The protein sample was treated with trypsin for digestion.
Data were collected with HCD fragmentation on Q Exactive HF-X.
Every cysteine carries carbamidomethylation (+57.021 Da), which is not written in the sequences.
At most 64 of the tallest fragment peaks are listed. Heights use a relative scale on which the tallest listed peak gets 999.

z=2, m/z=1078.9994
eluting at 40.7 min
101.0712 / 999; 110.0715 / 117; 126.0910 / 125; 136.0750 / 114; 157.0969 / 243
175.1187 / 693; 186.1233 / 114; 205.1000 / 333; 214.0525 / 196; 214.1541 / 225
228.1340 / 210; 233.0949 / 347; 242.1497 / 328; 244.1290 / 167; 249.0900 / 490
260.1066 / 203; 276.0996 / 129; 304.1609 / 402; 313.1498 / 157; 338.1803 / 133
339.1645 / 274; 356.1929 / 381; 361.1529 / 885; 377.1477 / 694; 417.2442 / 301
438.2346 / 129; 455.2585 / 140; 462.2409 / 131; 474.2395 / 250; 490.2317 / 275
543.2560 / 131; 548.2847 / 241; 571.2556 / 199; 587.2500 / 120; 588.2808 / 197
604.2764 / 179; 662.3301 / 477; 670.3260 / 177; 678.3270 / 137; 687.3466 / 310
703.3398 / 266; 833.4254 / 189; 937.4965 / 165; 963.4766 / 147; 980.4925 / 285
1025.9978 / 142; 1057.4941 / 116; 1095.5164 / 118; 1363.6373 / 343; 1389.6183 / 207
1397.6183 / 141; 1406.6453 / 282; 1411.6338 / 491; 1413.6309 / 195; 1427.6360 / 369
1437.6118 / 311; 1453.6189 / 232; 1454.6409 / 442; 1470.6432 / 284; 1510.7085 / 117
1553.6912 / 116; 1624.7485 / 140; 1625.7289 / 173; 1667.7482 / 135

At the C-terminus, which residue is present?
Arginine (R).

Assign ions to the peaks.
101.0712 = imm(Q), 175.1187 = y1, 249.0900 = b2, 304.1609 = y2, 313.1498 = b3-CH4SO, 356.1929 = int(QLN), 377.1477 = b3, 417.2442 = y3, 455.2585 = int(QLNV), 490.2317 = b4, 548.2847 = y4, 587.2500 = b5-NH3, 604.2764 = b5, 662.3301 = y5, 703.3398 = b6, 833.4254 = y6, 963.4766 = y7-NH3, 980.4925 = y7, 1095.5164 = y8, 1397.6183 = y11, 1437.6118 = y12-NH3, 1454.6409 = y12, 1553.6912 = y13, 1667.7482 = y14

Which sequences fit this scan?
#1 TM[+15.9949]QLNVGGNMDFK[+43.0058]NMLER - fairly high

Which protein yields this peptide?
Myo-inositol-1-phosphate synthase GAPDH-like domain-containing protein (SCO3899, Q9X8T5), residues 213 to 230.

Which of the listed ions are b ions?
b2, b3, b4, b5 and b6.

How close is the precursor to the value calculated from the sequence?
Theoretical m/z = 1078.9979, thus error = +1.4 ppm.